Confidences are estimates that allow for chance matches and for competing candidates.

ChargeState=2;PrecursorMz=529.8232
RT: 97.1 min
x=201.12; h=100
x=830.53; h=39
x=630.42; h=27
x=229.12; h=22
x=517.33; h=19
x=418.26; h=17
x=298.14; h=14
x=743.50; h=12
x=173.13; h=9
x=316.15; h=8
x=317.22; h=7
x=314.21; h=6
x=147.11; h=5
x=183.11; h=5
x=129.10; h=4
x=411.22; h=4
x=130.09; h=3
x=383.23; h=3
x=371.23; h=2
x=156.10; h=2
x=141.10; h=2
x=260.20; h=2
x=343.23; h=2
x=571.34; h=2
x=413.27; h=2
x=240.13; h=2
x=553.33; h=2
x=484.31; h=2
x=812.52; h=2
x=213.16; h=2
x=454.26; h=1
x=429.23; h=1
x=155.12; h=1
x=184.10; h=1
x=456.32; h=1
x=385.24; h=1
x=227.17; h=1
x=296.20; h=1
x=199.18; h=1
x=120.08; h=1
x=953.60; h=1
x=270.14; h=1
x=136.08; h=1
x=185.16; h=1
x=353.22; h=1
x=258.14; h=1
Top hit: DLSLIVTGLK
Chance of being right: 99%
Bonds covered: 8 of 9; Taxon: Mus musculus; Measured neutral mass: 1057.632 Da; Residues whose order the peaks leave open: D1-L2
Annotated peaks: y1-H2O+ 129.10 | y1-NH3+ 130.09 | y1+ 147.11 | internal-IV-CO 185.16 | internal-LI-CO 199.18 | a2+ 201.12 | internal-IV 213.16 | internal-LI 227.17 | b2+ 229.12 | internal-VTG-H2O 240.13 | internal-VTG 258.14 | y2+ 260.20 | internal-LSL-H2O 296.20 | b3-H2O+ 298.14 | internal-LSL 314.21 | b3+ 316.15 | y3+ 317.22 | internal-IVTG 371.23 | b4-H2O+ 411.22 | internal-SLIV 413.27 | y4+ 418.26 | b4+ 429.23 | y5+ 517.33 | y6+ 630.42 | y7+ 743.50 | y8-H2O+ 812.52 | y8+ 830.53

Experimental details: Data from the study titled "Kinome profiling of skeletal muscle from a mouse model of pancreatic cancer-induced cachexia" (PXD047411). Species sampled: Mus musculus. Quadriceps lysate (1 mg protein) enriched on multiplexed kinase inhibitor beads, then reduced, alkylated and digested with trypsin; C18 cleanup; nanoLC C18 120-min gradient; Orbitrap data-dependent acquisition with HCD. Conditions of this sample: strain: C57BL/6J; material: quadriceps muscle; extract: multiplexed kinase inhibitor bead enrichment. Enzyme used for proteolysis: trypsin. Fragment spectra were generated by HCD and measured on Q Exactive HF.